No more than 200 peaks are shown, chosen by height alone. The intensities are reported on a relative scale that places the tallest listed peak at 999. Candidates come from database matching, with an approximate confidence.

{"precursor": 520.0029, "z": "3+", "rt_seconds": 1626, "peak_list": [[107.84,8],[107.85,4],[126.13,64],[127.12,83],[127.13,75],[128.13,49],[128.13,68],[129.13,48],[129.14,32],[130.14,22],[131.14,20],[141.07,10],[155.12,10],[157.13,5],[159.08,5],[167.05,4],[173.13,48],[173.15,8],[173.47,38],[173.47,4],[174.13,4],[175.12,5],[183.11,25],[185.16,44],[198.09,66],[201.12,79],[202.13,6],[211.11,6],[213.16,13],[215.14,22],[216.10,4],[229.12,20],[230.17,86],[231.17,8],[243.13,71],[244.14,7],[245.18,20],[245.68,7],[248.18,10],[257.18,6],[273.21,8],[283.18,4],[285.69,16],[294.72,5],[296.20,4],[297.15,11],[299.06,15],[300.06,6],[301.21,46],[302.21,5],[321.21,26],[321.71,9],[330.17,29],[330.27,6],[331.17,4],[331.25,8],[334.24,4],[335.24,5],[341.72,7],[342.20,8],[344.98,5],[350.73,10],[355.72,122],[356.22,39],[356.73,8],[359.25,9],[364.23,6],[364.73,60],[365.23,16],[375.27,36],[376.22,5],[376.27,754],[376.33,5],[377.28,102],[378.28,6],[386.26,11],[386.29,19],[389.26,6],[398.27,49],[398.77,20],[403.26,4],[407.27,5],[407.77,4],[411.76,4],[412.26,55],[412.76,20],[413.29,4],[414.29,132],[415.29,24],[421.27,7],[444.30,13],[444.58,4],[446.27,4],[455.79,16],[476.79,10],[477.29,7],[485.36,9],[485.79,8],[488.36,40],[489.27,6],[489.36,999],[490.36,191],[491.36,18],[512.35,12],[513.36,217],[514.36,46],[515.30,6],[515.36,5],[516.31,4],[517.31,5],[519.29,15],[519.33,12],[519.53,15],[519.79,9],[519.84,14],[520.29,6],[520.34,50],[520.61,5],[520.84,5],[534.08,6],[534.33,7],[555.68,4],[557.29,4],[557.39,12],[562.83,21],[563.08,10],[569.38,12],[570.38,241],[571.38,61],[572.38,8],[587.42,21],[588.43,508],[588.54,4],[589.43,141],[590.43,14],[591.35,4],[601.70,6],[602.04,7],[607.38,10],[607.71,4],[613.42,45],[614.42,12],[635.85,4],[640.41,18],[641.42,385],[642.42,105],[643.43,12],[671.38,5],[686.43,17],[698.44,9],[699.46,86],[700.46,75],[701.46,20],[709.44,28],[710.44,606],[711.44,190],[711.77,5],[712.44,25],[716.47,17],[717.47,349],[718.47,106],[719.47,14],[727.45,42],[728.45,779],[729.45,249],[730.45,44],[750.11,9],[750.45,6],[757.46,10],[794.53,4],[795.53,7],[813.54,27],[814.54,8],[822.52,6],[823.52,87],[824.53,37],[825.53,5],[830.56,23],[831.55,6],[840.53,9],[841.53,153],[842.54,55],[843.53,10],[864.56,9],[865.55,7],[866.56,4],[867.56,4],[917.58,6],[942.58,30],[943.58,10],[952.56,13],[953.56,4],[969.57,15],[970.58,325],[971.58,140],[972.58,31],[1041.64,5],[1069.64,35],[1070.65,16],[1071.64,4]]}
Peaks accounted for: y2 489.36; b6 728.45; y1 376.27; b6-H2O 710.44; y3 588.43; b5 641.42; y4 717.47; b8 970.58; b6 iso1 729.45; b4 570.38; b3 513.36; y2 iso1 490.36; b6-H2O iso1 711.44; b7 841.53; y3 iso1 589.43; b8 iso1 971.58; b2 414.29; y4 iso1 718.47; b5 iso1 642.42; y1 iso1 377.28; b7-H2O 823.52; whole tag 230.17; y4-H2O 699.46; reporter 127.12; internal SL 201.12; reporter 127.13; a6 700.46; internal LE 243.13; reporter 128.13; internal GAS-H2O 198.09; reporter 126.13; b4 iso1 571.38; b7 iso1 842.54; reporter 128.13; reporter 129.13; internal SL-CO 173.13; b1 301.21; b3 iso1 514.36; a5 613.42; b6 iso2 730.45; internal IV-CO 185.16; b7-H2O iso1 824.53; b9 1069.64; reporter 129.14; b8 iso2 972.58; a8 942.58; internal SLE 330.17; a7 813.54; internal SL-H2O 183.11; b6-H2O iso2 712.44; b2 iso1 415.29; y5 830.56; reporter 130.14; internal LE-CO 215.14; internal EV 229.12; y2(2+) 245.18; reporter 131.14; a6 iso1 701.46; a2 386.29; y2 iso2 491.36; b9 iso1 1070.65; y3 iso2 590.43; y4 iso2 719.47; internal IV 213.16; b8-H2O 952.56; a5 iso1 614.42; b5 iso2 643.43; internal AS-H2O 141.07; a8 iso1 943.58; b7 iso2 843.53; a3 485.36; y1-NH3 359.25; whole tag iso1 231.17; a7 iso1 814.54; a1 273.21; internal LEV 342.20; b4 iso2 572.38; internal LE iso1 244.14; y2(2+) iso1 245.68; y1 iso2 378.28; internal EV-H2O 211.11; y6 917.58; internal SL iso1 202.13; y5 iso1 831.55; internal AS 159.08; a9 1041.64; b3 iso2 515.36; y3(2+) 294.72; b7-H2O iso2 825.53; b1 iso1 302.21; internal GAS 216.10; b8-H2O iso1 953.56; internal SLE iso1 331.17
Proposed peptide: (+229.16)-AIVGASLEVIK(+229.16), 99%
Modifications: a TMT 6/10/11-plex tag on the N-terminus and a TMT 6/10/11-plex tag on K11; Formula: C66[13C]8H130N14[15N]2O19; Monoisotopic mass: 1556.9907 Da; Share of listed intensity explained: 86%; Cleavages seen: 10 of 10; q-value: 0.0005; Source protein: 60S ribosomal protein L24-like protein (CTHT_0014380, G0S1P9); Measured neutral mass: 1556.987 Da; Order not fixed by the main ion series: none

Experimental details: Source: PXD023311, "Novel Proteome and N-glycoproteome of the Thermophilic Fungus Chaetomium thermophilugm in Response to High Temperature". Sample organism: Thermochaetoides thermophila. Experimental condition: strain: CGMCC 3.17990; material: mycelium; medium: CCM medium; time: 3 days growth; temperature: 30, 50 and 55 °C mixed in one TMT set; fraction: 16. Protein cleavage by trypsin. Instrument: Q Exactive Plus (fragmentation by HCD).